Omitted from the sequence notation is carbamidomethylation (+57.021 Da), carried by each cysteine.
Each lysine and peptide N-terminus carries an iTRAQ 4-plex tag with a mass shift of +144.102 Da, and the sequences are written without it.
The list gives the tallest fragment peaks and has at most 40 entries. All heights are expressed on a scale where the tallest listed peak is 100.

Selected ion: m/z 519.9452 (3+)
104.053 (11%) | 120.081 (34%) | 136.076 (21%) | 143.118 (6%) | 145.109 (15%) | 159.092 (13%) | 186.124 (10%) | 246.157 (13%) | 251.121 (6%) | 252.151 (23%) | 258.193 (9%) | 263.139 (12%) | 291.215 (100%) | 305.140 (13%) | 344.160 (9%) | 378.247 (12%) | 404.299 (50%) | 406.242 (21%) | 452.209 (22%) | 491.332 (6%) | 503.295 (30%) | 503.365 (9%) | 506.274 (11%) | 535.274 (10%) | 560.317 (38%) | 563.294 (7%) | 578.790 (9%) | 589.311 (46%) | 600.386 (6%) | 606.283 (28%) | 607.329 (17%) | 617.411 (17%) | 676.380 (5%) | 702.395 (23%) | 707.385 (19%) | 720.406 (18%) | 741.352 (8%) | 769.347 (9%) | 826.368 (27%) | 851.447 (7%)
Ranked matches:
#1 TPYTIMFGPDK: very high
Mods: only the fixed ones; Calculated monoisotopic mass: 1556.8152 Da; Share of listed intensity explained: 58%; Cleavages seen: 8 of 10; Source protein: Calnexin (Canx, P35564); Protein's organism: Mus musculus; Observed mass: 1556.814 Da; Order not fixed by the main ion series: P2-Y3, T4-I5
Peaks accounted for: 291.215 y1 | 406.242 y2 | 503.295 y3 | 252.151 y3 2+ | 560.317 y4 | 707.385 y5 | 246.157 b1 | 506.274 b3 | 720.406 b5 | 851.447 b6 | 589.311 b4-H2O | 702.395 b5-H2O | 104.053 imm(M) | 120.081 imm(F) | 136.076 imm(Y) | 145.109 cleaved tag

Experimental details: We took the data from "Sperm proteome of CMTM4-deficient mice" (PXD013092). Sampled organism(s): Mus musculus. Sample details: material: sperm; itraq mix: Cmtm4 knockout and wild type. Protease for the digest: trypsin. Instrument | Q Exactive.